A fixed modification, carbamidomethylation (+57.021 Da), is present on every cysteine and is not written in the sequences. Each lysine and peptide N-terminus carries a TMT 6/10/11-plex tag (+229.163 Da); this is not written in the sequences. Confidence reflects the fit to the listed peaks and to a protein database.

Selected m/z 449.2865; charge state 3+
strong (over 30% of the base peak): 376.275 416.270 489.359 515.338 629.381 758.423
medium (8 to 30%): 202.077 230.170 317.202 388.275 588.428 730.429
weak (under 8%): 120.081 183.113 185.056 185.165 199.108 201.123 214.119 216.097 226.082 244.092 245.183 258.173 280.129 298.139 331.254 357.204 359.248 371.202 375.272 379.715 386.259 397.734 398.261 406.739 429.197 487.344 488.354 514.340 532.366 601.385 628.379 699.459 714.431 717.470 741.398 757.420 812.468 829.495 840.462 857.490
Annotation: 376.275 y1+; 489.359 y2+; 245.183 y2++; 588.428 y3+; 717.470 y4+; 317.202 b1+; 416.270 b2+; 515.338 b3+; 629.381 b4+; 758.423 b5+; 857.490 b6+; 359.248 y1-NH3+; 699.459 y4-H2O+; 398.261 b2-H2O+; 741.398 b5-NH3+; 840.462 b6-NH3+; 388.275 a2+; 487.344 a3+; 601.385 a4+; 730.429 a5+; 829.495 a6+; 214.119 internal VN; 216.097 internal NE-CO; 226.082 internal NE-H2O; 244.092 internal NE; 230.170 whole tag
Assignment: SVVNEVIK (prob. 99%)
Monoisotopic mass: 1344.8382 Da
Intensity explained: 89%
Bonds covered: 7 of 7
Neutral mass: 1344.838 Da

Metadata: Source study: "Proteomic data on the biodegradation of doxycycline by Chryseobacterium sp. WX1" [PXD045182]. Source organism: Chryseobacterium sp. P567. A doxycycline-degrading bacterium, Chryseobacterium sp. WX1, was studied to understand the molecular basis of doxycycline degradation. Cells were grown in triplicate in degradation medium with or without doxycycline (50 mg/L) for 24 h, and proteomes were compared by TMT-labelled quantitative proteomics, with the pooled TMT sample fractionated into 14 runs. The sample: strain: WX1; material: cells; time: 24 h; medium: doxycycline degradation medium. The digestion used trypsin. Fragmentation: HCD; instrument: Orbitrap Exploris 480.